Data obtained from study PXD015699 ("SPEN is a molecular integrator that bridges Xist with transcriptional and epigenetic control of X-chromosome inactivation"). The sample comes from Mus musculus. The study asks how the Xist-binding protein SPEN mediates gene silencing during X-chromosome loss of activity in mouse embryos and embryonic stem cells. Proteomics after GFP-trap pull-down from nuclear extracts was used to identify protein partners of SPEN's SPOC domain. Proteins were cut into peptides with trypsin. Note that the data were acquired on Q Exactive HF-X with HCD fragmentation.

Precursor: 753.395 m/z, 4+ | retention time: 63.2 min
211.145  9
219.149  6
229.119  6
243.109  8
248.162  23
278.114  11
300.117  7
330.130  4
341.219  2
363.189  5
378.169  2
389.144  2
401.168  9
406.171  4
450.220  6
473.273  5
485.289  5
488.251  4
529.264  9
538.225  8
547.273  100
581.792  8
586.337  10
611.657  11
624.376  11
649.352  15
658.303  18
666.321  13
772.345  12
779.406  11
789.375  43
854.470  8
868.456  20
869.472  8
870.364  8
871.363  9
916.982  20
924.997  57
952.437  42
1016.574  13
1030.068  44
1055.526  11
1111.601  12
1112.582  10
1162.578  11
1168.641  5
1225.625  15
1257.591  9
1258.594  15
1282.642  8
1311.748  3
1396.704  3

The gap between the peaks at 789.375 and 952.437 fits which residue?
The observed gap, 163.062, agrees with the residue mass of tyrosine (Y), 163.063.

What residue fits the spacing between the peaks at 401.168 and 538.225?
gap=137.057; residue=histidine (H); residue mass=137.059

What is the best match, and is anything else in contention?
  AEEAHKIFEGLGPKVELPLYNQPSDTK (confidence 99%)

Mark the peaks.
[(211.145, "int LP"), (229.119, "int VE"), (243.109, "int NQ"), (248.162, "y2"), (278.114, "int YN"), (300.117, "int PSD"), (330.130, "b3"), (363.189, "y3"), (401.168, "b4"), (406.171, "int YNQ"), (450.220, "y4"), (488.251, "int PLYN"), (529.264, "y5-H2O"), (538.225, "b5"), (547.273, "y5"), (581.792, "y10²⁺"), (649.352, "b18³⁺"), (658.303, "y6-NH3"), (666.321, "b6"), (772.345, "y7-NH3"), (779.406, "b7"), (789.375, "y7"), (868.456, "b16²⁺"), (924.997, "b17²⁺"), (952.437, "y8"), (1030.068, "b19²⁺"), (1055.526, "b9"), (1111.601, "b20²⁺"), (1162.578, "y10"), (1225.625, "b11"), (1282.642, "b12")]

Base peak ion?
The peak at m/z 547.273 comes from y5, that is, the last 5 residues (PSDTK), charge 1+.

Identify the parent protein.
Nuclear receptor corepressor 1 (Ncor1, Q60974), residues 247 to 273.

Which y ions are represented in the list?
y2, y3, y4, y5, y7, y8 and y10.